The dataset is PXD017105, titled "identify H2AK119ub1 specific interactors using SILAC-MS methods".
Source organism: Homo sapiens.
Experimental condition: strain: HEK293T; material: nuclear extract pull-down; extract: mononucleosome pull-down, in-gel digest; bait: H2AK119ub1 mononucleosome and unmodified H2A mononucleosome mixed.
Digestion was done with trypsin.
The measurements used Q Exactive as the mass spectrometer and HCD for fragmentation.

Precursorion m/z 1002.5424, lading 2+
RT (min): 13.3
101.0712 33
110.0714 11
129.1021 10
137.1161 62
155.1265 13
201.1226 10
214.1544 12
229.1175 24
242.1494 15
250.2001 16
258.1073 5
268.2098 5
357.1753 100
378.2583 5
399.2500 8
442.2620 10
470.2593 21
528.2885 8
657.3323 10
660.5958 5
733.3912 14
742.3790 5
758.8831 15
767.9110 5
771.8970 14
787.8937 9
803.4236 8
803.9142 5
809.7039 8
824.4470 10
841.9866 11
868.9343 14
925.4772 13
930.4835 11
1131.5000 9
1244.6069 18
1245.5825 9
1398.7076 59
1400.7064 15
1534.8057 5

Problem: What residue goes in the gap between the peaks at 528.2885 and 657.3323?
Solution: The distance between the peaks is 129.0438, which fits the residue mass of glutamate (E), 129.0426.

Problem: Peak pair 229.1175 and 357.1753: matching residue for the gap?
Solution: The gap is 128.0578, which matches glutamine (Q), residue mass 128.0586.

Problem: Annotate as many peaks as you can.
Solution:
immonium Q 101.0712
immonium H 110.0714
y1-H2O 137.1161
y1 155.1265
a2 201.1226
QL-CO internal 214.1544
b2 229.1175
QL internal 242.1494
y2-H2O 250.2001
EQ internal 258.1073
y2 268.2098
b3 357.1753
QLK(+8) internal 378.2583
y3 399.2500
a4 442.2620
b4 470.2593
y4 528.2885
y5 657.3323
PYHAHK(+8) internal 742.3790
y12++ 767.9110
b13++ 803.4236
y13++ 824.4470
b14++ 868.9343
b15++ 925.4772
y7 930.4835
y11 1398.7076
y12 1534.8057

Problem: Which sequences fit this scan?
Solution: VEQLK(+8)PYHAHK(+8)EEMIK(+8)
Conf.: very high
Other candidates: nothing close

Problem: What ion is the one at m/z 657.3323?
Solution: The m/z 657.3323 peak is y5, meaning the last 5 residues (EEMIK), charge 1+.